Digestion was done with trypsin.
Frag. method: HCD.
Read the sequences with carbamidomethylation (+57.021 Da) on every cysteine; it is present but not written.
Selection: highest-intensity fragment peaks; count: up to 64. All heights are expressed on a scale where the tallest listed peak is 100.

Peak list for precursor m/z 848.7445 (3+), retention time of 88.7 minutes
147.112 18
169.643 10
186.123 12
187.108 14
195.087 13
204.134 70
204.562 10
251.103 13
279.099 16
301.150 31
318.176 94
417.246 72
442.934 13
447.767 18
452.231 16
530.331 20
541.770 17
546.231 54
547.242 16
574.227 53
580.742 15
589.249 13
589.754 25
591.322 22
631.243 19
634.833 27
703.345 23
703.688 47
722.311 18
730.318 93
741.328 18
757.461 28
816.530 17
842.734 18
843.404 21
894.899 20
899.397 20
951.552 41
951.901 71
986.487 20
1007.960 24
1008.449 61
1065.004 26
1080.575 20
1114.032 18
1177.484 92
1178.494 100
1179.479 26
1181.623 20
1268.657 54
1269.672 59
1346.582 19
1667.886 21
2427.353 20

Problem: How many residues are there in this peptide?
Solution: Residue count: 24.

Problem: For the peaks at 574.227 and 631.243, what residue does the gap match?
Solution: Difference 57.016, in line with glycine (G) (residue mass 57.021).

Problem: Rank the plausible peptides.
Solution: YDSAHGVFNADVSTEGHNLIVNGK
Confidence in the match: firm

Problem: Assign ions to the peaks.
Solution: 147.112 -> y1, 204.134 -> y2, 318.176 -> y3, 417.246 -> y4, 530.331 -> y5, 757.461 -> y7, 447.767 -> y8^2+, 951.552 -> y9, 1080.575 -> y10, 1181.623 -> y11, 591.322 -> y11^2+, 1268.657 -> y12, 634.833 -> y12^2+, 279.099 -> b2, 574.227 -> b5, 631.243 -> b6, 730.318 -> b7, 1177.484 -> b11, 589.249 -> b11^2+, 1007.960 -> b19^2+, 1114.032 -> b21^2+, 186.123 -> y2-18, 187.108 -> y2-17, 301.150 -> y3-17, 580.742 -> b11-17^2+, 1346.582 -> b13-17, 251.103 -> a2, 546.231 -> a5, 842.734 -> parent-18^3+, 195.087 -> internal HG, 1178.494 -> b11 13C

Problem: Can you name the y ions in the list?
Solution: y1, y2, y3, y4, y5, y7, y8, y9, y10, y11 and y12.

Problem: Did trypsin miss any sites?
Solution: No.